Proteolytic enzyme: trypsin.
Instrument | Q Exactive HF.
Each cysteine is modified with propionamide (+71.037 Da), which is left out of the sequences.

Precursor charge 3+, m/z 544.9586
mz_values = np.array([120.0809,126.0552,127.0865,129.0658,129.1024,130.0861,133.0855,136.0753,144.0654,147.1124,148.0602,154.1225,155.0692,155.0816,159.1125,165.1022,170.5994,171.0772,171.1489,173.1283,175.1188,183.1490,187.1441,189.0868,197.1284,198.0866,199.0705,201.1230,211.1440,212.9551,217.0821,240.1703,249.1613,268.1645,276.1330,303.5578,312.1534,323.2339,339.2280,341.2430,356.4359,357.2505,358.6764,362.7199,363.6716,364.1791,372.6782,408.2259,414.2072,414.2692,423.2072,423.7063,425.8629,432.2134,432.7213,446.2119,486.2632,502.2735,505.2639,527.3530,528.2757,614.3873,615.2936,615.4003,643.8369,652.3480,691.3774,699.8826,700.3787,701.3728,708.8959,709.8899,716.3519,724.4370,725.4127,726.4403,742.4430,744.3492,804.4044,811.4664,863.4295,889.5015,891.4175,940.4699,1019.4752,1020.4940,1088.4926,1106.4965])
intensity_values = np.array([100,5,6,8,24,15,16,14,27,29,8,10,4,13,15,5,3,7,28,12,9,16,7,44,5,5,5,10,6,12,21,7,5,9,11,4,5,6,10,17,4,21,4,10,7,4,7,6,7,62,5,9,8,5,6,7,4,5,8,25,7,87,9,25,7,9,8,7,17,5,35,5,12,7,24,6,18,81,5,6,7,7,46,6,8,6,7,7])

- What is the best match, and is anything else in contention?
  DTIREEFQSLGPIK
How sure: very strong, 99%
Close rivals: none

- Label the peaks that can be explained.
  Imm-F (120.0809); int GP-28 (127.0865); y1-18 (129.1024); y1-17 (130.0861); y1 (147.1124); int GP (155.0816); int SL-28 (173.1283); int PI-28 (183.1490); a2 (189.0868); b2-18 (199.0705); int SL (201.1230); int PI (211.1440); b2 (217.0821); int LGP (268.1645); int FQ (276.1330); b3-18 (312.1534); y3 (357.2505); y7-18^2 (362.7199); b6-18^2 (363.6716); b6^2 (372.6782); y4 (414.2692); b7^2 (446.2119); b4 (486.2632); y5 (527.3530); int IREE (528.2757); y6 (614.3873); y11-17^2 (643.8369); y11^2 (652.3480); y12-18^2 (699.8826); y12-17^2 (700.3787); y12^2 (708.8959); a6 (716.3519); y7-18 (724.4370); y7-17 (725.4127); y7 (742.4430); b6 (744.3492); b7 (891.4175); b8 (1019.4752); b9-18 (1088.4926); b9 (1106.4965)

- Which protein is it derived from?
  Solute carrier family 13 (Sodium-dependent dicarboxylate transporter), member 3 (SLC13A3, A1A4I3), residues 326 to 339.

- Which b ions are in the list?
  b2, b4, b6, b7, b8 and b9.